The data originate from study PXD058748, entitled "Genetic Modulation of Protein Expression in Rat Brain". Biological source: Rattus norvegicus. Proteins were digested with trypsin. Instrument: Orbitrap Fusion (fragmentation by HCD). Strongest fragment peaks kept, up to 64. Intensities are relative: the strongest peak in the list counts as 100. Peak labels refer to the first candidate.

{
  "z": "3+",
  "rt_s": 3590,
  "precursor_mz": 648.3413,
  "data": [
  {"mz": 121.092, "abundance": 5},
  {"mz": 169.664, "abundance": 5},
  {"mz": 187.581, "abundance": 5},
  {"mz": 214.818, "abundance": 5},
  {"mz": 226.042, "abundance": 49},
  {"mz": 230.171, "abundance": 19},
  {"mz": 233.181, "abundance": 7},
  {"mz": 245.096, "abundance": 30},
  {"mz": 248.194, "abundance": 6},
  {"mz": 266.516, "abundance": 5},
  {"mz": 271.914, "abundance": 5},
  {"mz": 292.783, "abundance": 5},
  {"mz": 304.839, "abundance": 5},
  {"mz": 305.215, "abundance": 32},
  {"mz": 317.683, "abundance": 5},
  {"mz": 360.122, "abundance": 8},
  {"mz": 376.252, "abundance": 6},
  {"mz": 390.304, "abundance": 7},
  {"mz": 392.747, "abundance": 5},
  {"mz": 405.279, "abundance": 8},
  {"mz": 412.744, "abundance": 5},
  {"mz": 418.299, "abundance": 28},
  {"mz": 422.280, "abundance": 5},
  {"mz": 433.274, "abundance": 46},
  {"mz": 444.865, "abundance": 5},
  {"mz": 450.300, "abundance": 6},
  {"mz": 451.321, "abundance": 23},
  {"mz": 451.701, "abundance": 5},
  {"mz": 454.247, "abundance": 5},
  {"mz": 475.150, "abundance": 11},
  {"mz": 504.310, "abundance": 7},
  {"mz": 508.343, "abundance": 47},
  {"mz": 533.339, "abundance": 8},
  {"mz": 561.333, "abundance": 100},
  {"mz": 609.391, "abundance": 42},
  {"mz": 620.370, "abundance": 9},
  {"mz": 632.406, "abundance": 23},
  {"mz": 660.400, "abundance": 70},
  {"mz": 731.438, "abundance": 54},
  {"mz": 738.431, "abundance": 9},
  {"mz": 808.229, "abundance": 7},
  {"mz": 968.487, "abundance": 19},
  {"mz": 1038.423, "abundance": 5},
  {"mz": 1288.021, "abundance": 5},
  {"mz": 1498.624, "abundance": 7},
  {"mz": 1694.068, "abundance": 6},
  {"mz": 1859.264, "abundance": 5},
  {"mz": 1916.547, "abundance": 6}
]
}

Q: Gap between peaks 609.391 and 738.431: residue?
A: Spacing 129.040 -> glutamate (E), residue mass 129.043.

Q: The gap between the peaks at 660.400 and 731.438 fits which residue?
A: The residue matching the gap of 71.038 is alanine (A), residue mass 71.037.

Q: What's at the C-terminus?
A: K, that is, lysine.

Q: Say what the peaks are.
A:
245.096	int. PM[Oxidation]
305.215	cleaved tag
360.122	int. PM[Oxidation]D
405.279	a(1)
433.274	b(1)
451.321	y(1)
475.150	int. PM[Oxidation]DD
508.343	y(2)
533.339	a(2)
561.333	b(2)
609.391	y(3)
632.406	a(3)
660.400	b(3)
731.438	b(4)
738.431	y(4)
968.487	y(6)

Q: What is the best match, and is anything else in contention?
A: [TMTpro]-QQVAPM[Oxidation]DDETGK[TMTpro] [0.99]

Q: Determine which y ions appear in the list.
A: y1, y2, y3, y4 and y6.

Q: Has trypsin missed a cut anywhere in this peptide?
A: Missed cleavages: none.